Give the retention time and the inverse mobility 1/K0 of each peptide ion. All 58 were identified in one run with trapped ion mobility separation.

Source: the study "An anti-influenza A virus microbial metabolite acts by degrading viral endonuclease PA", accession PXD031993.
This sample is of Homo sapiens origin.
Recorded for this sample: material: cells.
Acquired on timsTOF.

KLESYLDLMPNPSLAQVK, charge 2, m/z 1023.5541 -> 1/K0 1.221, RT 70.3 min
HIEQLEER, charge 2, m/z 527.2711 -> 1/K0 0.884, RT 10.2 min
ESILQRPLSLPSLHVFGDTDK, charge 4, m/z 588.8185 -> 1/K0 0.892, RT 71.4 min
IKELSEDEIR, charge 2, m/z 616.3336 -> 1/K0 0.960, RT 20.7 min
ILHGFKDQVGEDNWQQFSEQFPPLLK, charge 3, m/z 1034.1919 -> 1/K0 1.049, RT 76.4 min
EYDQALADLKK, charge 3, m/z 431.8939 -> 1/K0 0.766, RT 29.1 min
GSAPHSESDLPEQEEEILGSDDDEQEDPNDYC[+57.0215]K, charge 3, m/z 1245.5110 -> 1/K0 1.103, RT 46.0 min
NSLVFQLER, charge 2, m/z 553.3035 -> 1/K0 0.884, RT 51.5 min
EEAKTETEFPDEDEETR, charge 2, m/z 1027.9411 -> 1/K0 1.137, RT 20.6 min
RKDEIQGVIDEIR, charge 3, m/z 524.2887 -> 1/K0 0.830, RT 41.0 min
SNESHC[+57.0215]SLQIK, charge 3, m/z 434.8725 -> 1/K0 0.762, RT 11.9 min
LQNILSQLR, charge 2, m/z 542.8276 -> 1/K0 0.902, RT 53.3 min
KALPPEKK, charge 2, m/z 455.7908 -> 1/K0 0.813, RT 6.2 min
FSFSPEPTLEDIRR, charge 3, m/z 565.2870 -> 1/K0 0.841, RT 56.4 min
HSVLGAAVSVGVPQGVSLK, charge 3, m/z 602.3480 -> 1/K0 0.968, RT 55.1 min
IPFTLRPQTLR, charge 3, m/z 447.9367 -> 1/K0 0.823, RT 46.7 min
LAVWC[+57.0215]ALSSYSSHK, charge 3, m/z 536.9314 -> 1/K0 0.805, RT 56.6 min
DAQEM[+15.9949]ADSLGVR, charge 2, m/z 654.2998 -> 1/K0 0.937, RT 23.5 min
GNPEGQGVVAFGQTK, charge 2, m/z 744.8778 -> 1/K0 0.997, RT 31.0 min
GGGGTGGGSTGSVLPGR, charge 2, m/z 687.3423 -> 1/K0 0.958, RT 18.4 min
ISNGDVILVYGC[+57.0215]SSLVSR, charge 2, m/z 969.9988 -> 1/K0 1.181, RT 69.8 min
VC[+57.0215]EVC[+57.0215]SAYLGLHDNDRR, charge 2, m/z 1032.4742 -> 1/K0 1.193, RT 30.7 min
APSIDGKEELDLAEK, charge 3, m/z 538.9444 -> 1/K0 0.826, RT 35.0 min
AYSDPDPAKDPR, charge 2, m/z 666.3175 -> 1/K0 0.989, RT 10.2 min
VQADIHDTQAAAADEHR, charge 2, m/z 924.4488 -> 1/K0 1.106, RT 11.4 min
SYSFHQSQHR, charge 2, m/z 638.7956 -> 1/K0 0.942, RT 7.5 min
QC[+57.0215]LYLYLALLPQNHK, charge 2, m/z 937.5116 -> 1/K0 1.209, RT 77.6 min
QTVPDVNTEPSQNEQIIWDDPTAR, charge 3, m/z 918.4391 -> 1/K0 1.005, RT 57.4 min
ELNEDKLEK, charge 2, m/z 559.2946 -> 1/K0 0.914, RT 10.2 min
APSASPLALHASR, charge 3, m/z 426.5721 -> 1/K0 0.789, RT 23.5 min
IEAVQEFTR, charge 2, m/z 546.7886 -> 1/K0 0.882, RT 33.2 min
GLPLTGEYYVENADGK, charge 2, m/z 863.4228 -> 1/K0 1.097, RT 52.5 min
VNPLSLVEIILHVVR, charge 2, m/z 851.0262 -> 1/K0 1.185, RT 89.9 min
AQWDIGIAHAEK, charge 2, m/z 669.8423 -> 1/K0 0.997, RT 37.3 min
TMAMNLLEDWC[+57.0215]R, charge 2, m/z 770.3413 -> 1/K0 1.037, RT 76.6 min
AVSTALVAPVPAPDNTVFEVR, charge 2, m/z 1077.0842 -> 1/K0 1.231, RT 73.1 min
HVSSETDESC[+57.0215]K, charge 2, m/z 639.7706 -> 1/K0 0.902, RT 6.3 min
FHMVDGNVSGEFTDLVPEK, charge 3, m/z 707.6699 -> 1/K0 0.894, RT 62.3 min
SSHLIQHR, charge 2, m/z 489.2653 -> 1/K0 0.820, RT 6.8 min
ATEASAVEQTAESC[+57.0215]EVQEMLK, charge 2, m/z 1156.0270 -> 1/K0 1.259, RT 55.3 min
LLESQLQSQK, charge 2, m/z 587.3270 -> 1/K0 0.925, RT 21.2 min
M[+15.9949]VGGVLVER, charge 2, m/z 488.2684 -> 1/K0 0.828, RT 26.0 min
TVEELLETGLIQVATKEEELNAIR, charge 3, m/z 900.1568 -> 1/K0 1.002, RT 89.0 min
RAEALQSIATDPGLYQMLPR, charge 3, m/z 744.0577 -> 1/K0 0.903, RT 68.6 min
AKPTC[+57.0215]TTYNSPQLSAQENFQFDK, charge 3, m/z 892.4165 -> 1/K0 0.999, RT 42.9 min
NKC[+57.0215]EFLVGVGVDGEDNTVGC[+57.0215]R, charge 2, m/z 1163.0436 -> 1/K0 1.247, RT 47.4 min
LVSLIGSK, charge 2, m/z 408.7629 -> 1/K0 0.779, RT 35.3 min
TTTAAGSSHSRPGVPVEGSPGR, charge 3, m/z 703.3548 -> 1/K0 0.919, RT 11.3 min
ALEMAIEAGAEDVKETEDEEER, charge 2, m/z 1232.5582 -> 1/K0 1.353, RT 53.6 min
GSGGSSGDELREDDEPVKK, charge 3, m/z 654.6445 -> 1/K0 0.922, RT 9.4 min
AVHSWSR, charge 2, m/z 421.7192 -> 1/K0 0.812, RT 9.3 min
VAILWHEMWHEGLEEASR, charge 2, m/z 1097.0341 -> 1/K0 1.261, RT 63.2 min
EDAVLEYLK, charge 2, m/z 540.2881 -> 1/K0 0.890, RT 53.6 min
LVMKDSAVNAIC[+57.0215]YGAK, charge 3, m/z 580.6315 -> 1/K0 0.867, RT 37.8 min
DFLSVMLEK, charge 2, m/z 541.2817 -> 1/K0 0.870, RT 77.5 min
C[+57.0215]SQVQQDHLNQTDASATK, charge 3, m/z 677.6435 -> 1/K0 0.867, RT 9.6 min
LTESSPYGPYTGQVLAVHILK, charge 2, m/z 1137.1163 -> 1/K0 1.319, RT 66.6 min
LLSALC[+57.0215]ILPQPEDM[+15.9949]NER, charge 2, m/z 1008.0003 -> 1/K0 1.193, RT 72.6 min